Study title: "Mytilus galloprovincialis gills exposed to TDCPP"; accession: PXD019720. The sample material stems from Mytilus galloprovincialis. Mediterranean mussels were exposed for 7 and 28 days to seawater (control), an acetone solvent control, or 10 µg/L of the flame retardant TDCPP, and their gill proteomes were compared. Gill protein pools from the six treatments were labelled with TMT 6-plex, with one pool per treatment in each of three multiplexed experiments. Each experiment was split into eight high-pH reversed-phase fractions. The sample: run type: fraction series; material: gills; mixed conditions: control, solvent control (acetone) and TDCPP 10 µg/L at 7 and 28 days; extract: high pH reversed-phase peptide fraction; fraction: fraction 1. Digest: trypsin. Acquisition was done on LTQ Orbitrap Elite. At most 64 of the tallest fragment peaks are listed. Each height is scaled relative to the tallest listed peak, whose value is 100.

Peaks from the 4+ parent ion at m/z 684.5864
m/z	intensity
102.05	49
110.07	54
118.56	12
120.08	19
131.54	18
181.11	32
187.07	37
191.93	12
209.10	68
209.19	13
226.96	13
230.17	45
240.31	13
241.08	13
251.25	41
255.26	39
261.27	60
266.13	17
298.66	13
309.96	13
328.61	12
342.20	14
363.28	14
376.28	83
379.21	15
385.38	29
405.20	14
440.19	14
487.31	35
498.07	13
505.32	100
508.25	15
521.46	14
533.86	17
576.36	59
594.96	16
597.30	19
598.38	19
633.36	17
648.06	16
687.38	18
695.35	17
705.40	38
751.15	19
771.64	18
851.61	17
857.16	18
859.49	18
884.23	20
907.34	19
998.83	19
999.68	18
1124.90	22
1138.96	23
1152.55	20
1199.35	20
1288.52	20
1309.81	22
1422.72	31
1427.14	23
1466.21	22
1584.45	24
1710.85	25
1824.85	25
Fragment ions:
  102.05 immonium E
  110.07 immonium H
  120.08 immonium F
  181.11 a2
  209.10 b2
  230.17 intact tag
  266.13 b3
  376.28 y1
  379.21 b4
  487.31 y2-H2O
  505.32 y2
  508.25 b5
  576.36 y3
  687.38 y4-H2O
  705.40 y4
Shortlist:
1) HAGIEMAK[TMT6plex]EEFGEEGGEEAEK[TMT6plex] [highly likely]
Modifications: a TMT 6/10/11-plex tag on K8 and a TMT 6/10/11-plex tag on K21; Molecular formula: C111[13C]8H185N27[15N]2O42S; Theoretical neutral mass: 2734.3162 Da; Cleavages seen: 8 of 20; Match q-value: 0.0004; Source protein: Uncharacterized protein (MGAL_10B083169, A0A8B6CU91); Taxon: Mytilus galloprovincialis; Stretches of unproven order: H1-A2, M6-E17